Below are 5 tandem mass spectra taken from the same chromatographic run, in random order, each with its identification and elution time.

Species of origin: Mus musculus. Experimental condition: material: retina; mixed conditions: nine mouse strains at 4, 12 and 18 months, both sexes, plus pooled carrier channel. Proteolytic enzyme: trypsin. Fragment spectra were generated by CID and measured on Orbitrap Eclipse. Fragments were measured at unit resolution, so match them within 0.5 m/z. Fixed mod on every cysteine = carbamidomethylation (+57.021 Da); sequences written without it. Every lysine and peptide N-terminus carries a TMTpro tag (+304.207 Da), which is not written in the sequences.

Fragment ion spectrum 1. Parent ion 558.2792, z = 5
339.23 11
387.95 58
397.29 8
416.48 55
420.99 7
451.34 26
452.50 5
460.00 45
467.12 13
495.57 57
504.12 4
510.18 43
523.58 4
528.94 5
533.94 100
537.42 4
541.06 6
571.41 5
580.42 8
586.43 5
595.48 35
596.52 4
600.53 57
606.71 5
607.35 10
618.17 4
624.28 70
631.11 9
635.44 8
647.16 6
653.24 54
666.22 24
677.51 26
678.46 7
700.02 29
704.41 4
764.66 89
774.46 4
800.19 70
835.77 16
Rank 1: NQEAGHEAAGEEAAEASGPPEK
ID confidence: high
Runners-up: none found
Peaks accounted for:
y1: 451.34
y2: 580.42
y3: 677.51
y4: 774.46
y4^2: 387.95
y5^2: 416.48
y6^2: 460.00
y7^2: 495.57
y9^2: 595.48
y10^2: 631.11
b8^2: 571.41
b10^2: 635.44
b11^2: 700.02
b12^2: 764.66
b13^2: 800.19
b14^2: 835.77
y1 isotope: 452.50
y3 isotope: 678.46
Elution time: 41.1 minutes

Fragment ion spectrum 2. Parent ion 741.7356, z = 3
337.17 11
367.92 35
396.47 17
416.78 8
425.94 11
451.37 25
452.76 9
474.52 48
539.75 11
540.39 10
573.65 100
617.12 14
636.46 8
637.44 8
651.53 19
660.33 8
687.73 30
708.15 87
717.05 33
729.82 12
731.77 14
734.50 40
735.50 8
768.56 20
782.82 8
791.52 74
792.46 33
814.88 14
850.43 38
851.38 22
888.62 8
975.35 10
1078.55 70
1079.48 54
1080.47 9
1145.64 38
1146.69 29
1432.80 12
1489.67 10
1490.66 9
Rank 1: MAQTNPMPGSLGPWK
ID confidence: high
Runners-up: none found
Peaks accounted for:
y1: 451.37
y3: 734.50
y3^2: 367.92
y4: 791.52
y4^2: 396.47
y5^2: 452.76
y8: 1145.64
y8^2: 573.65
y10^2: 687.73
b5: 850.43
b5^2: 425.94
b6^2: 474.52
b7: 1078.55
b7^2: 539.75
b9^2: 617.12
b10^2: 660.33
b11: 1432.80
b11^2: 717.05
b12: 1489.67
b10-18^2: 651.53
b11-18^2: 708.15
y3 isotope: 735.50
y4 isotope: 792.46
b5 isotope: 851.38
b7 isotope: 1079.48
y8 isotope: 1146.69
b12 isotope: 1490.66
Elution time: 94.3 minutes

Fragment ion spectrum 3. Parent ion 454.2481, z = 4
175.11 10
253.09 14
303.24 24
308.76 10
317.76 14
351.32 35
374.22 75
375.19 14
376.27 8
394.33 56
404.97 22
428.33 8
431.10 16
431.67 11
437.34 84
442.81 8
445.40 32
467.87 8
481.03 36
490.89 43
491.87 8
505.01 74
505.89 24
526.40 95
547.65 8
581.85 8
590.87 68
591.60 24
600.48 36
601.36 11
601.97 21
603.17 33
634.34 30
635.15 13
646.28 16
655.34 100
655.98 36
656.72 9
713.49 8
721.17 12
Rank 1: AKGDAEEMAQR
ID confidence: high
Runners-up: none found
Peaks accounted for:
y1: 175.11
y2: 303.24
y3: 374.22
y4^2: 253.09
y5: 634.34
y5^2: 317.76
b2^2: 404.97
b4^2: 490.89
b5^2: 526.40
b6^2: 590.87
b7^2: 655.34
b8^2: 721.17
y5-18^2: 308.76
b6-18^2: 581.85
y3 isotope: 375.19
y5 isotope: 635.15
Elution time: 38.9 minutes

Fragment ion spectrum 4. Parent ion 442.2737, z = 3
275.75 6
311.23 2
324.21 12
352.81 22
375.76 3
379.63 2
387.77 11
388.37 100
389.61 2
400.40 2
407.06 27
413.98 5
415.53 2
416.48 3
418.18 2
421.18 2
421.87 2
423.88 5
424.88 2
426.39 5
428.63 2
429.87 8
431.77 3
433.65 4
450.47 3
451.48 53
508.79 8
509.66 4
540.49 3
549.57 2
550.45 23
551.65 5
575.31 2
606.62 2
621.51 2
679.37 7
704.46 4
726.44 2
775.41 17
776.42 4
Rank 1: TSQGPVK
ID confidence: fairly high
Runners-up: none found
Peaks accounted for:
y1: 451.48
y2: 550.45
y2^2: 275.75
y3^2: 324.21
y4: 704.46
y4^2: 352.81
b5: 775.41
b5^2: 388.37
y2 isotope: 551.65
b5 isotope: 776.42
Elution time: 40.7 minutes

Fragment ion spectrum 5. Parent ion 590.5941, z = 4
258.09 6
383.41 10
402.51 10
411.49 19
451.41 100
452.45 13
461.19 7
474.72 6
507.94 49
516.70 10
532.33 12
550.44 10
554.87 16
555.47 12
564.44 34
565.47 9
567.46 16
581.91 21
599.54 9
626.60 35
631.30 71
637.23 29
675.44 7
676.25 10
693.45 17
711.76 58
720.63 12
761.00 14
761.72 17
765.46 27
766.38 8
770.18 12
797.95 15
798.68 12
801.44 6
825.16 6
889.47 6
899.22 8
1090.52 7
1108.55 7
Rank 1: YVPTPFVPYAVQELK
ID confidence: high
Runners-up: none found
Peaks accounted for:
y1: 451.41
y2: 564.44
y3: 693.45
y4^2: 411.49
y8^2: 626.60
y11^2: 797.95
b2: 567.46
b4: 765.46
b4^2: 383.41
b7: 1108.55
b7^2: 554.87
b10^2: 720.63
b11^2: 770.18
y3-18: 675.44
b10-18^2: 711.76
b11-18^2: 761.00
b12-18^2: 825.16
b13-18^2: 889.47
y9^2 or b9-18^2: 676.25
y1 isotope: 452.45
y2 isotope: 565.47
b4 isotope: 766.38
Elution time: 122.4 minutes